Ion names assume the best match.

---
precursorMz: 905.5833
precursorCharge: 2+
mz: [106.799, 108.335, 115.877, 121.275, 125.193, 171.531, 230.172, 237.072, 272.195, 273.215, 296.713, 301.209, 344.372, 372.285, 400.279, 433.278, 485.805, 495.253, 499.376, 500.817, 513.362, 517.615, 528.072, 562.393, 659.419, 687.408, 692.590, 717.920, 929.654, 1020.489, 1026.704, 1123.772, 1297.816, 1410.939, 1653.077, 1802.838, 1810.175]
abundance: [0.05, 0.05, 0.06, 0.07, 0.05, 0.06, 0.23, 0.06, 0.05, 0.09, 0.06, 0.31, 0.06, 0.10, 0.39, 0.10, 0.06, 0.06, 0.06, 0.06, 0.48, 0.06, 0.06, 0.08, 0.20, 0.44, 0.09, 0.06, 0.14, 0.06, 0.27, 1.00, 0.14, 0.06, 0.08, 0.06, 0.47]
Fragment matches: 929.65 (y4+), 1026.70 (y5+), 1123.77 (y6+), 562.39 (y6++), 1297.82 (y7+), 301.21 (b1+), 400.28 (b2+), 513.36 (b3+), 687.41 (b4+), 273.22 (a1+), 372.29 (a2+), 659.42 (a4+), 1810.18 (prec+), 230.17 (whole tag)
Plausible peptides:
1. [TMT6plex]-AVLC[Propionamide]PPPVK[TMT6plex]K[TMT6plex] | 0.99
Modified residues: a TMT 6/10/11-plex tag on the N-terminus, propionamide on C4, a TMT 6/10/11-plex tag on K9 and a TMT 6/10/11-plex tag on K10 | Elemental formula: C76[13C]12H151N16[15N]3O18S | Precursor mass error: +0.1 ppm

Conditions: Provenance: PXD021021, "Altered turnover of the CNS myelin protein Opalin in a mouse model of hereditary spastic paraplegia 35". Biological source: Mus musculus. Sample details: material: brain myelin; mixed conditions: wild type and FA2H knockout at 6, 13 and 17 months. The protease used was trypsin. Which instrument? LTQ Orbitrap Velos. Note that fragments of known charge are reported as if singly charged.